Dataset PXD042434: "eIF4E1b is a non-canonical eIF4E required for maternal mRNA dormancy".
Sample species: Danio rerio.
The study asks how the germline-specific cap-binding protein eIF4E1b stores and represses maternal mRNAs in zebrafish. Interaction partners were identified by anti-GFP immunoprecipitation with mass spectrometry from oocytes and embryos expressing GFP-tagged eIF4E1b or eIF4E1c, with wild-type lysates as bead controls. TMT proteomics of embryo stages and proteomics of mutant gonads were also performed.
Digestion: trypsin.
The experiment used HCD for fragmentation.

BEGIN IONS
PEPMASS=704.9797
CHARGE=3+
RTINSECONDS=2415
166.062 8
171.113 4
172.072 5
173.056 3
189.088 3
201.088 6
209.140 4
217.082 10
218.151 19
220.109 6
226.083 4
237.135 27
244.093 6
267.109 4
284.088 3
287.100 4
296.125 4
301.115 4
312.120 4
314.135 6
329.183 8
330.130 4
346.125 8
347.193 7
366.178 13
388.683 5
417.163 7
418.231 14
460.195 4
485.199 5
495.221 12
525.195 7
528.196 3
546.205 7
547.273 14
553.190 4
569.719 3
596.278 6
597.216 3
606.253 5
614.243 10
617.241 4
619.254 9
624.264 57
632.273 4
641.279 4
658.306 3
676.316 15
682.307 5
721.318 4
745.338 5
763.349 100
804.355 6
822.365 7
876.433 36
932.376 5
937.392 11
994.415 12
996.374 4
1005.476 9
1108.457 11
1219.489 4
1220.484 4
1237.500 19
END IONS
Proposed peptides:
* VHEEEPTDGNEISEEAEAK 99%
Mods: none
Chemical formula: C86H133N23O39
Intensity explained: 88%
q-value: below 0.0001
Order not shown by the fragments: V1-H2, A18-K19
Ion assignments: {"int(GN)": 172.072, "int(DG)": 173.056, "int(TD-CO)": 189.088, "int(EA)": 201.088, "a2": 209.140, "int(TD)": 217.082, "y2": 218.151, "int(NE-H2O)": 226.083, "b2": 237.135, "int(NE)": 244.093, "int(HE)": 267.109, "int(DGN)": 287.100, "int(PTD-H2O)": 296.125, "int(GNE)": 301.115, "int(EEA-H2O)": 312.120, "int(PTD)": 314.135, "y3-H2O": 329.183, "int(EEA)": 330.130, "int(SEE)": 346.125, "y3": 347.193, "b3": 366.178, "int(SEEA)": 417.163, "y4": 418.231, "b8-H2O²⁺": 460.195, "int(PTDGN)": 485.199, "b4": 495.221, "int(HEEE)": 525.195, "y5": 547.273, "b5-H2O": 606.253, "int(PTDGNE)": 614.243, "b11²⁺": 619.254, "b5": 624.264, "y6-H2O": 658.306, "y6": 676.316, "b6": 721.318, "y14²⁺": 745.338, "y7": 763.349, "b7-H2O": 804.355, "b7": 822.365, "y8": 876.433, "b8": 937.392, "b9": 994.415, "y9": 1005.476, "b10": 1108.457, "b11-H2O": 1219.489, "b11-NH3": 1220.484, "b11": 1237.500}